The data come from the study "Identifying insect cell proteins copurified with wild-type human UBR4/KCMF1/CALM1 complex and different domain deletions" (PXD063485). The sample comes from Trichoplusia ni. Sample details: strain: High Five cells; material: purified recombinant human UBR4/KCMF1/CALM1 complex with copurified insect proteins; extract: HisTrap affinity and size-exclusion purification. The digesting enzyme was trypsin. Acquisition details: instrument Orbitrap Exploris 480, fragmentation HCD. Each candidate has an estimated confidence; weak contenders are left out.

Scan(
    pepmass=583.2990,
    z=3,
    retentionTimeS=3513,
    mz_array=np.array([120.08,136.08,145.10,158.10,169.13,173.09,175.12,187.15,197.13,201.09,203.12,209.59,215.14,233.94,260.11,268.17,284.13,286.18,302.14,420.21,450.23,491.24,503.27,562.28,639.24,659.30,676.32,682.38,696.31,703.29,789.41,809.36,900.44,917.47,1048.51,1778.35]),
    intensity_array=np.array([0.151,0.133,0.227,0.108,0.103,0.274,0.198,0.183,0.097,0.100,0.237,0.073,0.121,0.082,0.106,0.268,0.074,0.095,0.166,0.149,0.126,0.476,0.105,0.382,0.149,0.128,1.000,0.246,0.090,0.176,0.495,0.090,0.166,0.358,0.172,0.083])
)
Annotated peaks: 175.12 = y1 +R | 420.21 = y3 +NM | 491.24 = y4 +A | 562.28 = y5 +A | 676.32 = y6 +N | 789.41 = y7 +L | 917.47 = y8 +Q | 1048.51 = y9 +M | 173.09 = b2 +AT | 286.18 = b3 +L | 659.30 = y6-17 | 900.44 = y8-17 | 268.17 = b3-18 | 682.38 = b7-18 | 145.10 = a2 | 187.15 = int(TL-28) | 197.13 = int(TL-18) | 201.09 = int(AE) | 215.14 = int(TL) | 260.11 = int(MQ) | 284.13 = int(AET-18) | 302.14 = int(AET)
First choice: ATLAETLMQLNAANMR
Estimated probability: 0.99
Modified residues: none
Theoretical neutral mass: 1746.8757 Da
Mass error: -0.3 ppm
Explained intensity: 76%
Neutral mass: 1746.875 Da
Residues the ladder does not order: A1-T2, A4-L7, N14-M15